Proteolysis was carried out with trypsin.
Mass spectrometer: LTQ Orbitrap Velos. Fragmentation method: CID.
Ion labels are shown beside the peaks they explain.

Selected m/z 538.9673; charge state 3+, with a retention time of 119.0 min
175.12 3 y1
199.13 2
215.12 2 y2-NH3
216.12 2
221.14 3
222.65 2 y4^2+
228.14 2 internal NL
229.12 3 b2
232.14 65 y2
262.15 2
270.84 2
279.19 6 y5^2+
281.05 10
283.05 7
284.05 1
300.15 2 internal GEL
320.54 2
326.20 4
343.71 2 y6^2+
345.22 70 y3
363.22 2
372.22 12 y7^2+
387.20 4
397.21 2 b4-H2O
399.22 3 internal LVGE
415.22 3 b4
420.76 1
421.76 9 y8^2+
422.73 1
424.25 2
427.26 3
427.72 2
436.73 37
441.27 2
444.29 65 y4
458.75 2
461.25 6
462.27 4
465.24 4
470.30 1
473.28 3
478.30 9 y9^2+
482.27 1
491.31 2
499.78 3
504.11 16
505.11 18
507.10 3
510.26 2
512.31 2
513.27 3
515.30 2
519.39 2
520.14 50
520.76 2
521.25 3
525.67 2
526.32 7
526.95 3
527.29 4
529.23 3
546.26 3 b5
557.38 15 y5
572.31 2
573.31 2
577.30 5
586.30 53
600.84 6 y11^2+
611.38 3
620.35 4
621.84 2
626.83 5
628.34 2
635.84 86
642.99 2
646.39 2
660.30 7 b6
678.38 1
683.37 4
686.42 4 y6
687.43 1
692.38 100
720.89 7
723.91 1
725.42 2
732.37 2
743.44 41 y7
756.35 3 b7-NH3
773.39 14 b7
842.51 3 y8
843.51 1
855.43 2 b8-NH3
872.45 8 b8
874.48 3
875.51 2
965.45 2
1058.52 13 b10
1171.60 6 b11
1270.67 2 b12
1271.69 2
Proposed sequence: LDSVMNLVGELVLGR
Chance of being right: 0.99
Other contenders: -
PTMs: none
Molecular formula: C70H123N19O22S
Monoisotopic mass: 1613.8811 Da
Order not shown by the fragments: L1-D2, S3-V4